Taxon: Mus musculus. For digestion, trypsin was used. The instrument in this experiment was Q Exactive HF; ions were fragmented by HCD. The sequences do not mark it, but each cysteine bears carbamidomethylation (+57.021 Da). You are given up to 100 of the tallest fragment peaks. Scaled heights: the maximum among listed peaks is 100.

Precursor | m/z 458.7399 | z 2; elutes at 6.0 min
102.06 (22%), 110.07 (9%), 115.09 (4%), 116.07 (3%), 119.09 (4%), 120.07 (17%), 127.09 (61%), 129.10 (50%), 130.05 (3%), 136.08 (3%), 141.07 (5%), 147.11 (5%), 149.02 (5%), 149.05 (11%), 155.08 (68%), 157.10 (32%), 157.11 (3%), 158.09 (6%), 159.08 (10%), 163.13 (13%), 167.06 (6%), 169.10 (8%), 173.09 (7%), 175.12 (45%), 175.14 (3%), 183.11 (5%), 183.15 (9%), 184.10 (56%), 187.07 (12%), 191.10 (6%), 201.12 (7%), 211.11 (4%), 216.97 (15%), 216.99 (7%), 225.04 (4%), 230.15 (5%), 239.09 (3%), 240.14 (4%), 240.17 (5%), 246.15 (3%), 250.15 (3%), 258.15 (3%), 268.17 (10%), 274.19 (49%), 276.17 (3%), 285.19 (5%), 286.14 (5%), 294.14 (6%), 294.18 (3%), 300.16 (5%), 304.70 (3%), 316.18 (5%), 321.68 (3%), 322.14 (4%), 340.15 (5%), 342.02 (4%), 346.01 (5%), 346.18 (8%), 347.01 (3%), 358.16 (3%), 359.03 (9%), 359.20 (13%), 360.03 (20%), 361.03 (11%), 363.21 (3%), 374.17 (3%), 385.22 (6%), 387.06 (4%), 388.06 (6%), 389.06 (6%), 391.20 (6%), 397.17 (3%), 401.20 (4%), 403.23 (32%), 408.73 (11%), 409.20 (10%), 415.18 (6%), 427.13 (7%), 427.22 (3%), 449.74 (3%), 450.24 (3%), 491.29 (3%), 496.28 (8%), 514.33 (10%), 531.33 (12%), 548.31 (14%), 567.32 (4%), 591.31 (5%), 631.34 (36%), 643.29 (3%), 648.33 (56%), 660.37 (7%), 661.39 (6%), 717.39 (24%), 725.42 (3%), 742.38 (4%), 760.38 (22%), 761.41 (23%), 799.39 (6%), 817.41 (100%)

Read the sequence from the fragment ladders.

The neutral mass calculated from the precursor m/z 458.7399 and charge 2+ is 915.465 Da.

y series read C-terminus first; origin at water plus a proton (19.018):
y1 175.12: +156.10 = R
y2 274.19: +99.07 = V
y3 403.23: +129.04 = E
y? 631.34: +228.11 = a gap (could be D + L/I, or E + V, or M + P, in either order)
y? 760.38: +129.04 = E
y? 817.41: +57.03 = G
Intact peptide (MH+) less the final y ion: 99.06 = V

b ladder as read from the N-terminus, with a proton (1.007) as the base:
b? 157.10: +156.09 = a gap (could be R, or G + V, in either order)
b? 286.14: +129.04 = E
b? 643.29: +357.15 = an open gap
(MH+ - H2O) less the final b ion: 255.17 = a gap (could be R + V, in either order)

Reading, N- to C-terminus: VGE{228.11}EVR (unresolved stretches are given as masses).

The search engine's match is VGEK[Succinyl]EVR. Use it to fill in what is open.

K[Succinyl] weighs 228.111, for the gap of 228.11.
Whole peptide: calculated 915.466 Da, measured 915.465.

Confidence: good
Peaks accounted for: 175.12 y1+, 274.19 y2+, 403.23 y3+, 631.34 y4+, 316.18 y4++, 760.38 y5+, 817.41 y6+, 157.10 b2+, 286.14 b3+, 643.29 b5+, 158.09 y1-NH3+, 385.22 y3-H2O+, 799.39 y6-H2O+, 129.10 a2+, 258.15 a3+, 397.17 internal GEK[Succinyl]-H2O, 415.18 internal GEK[Succinyl], 102.06 imm. E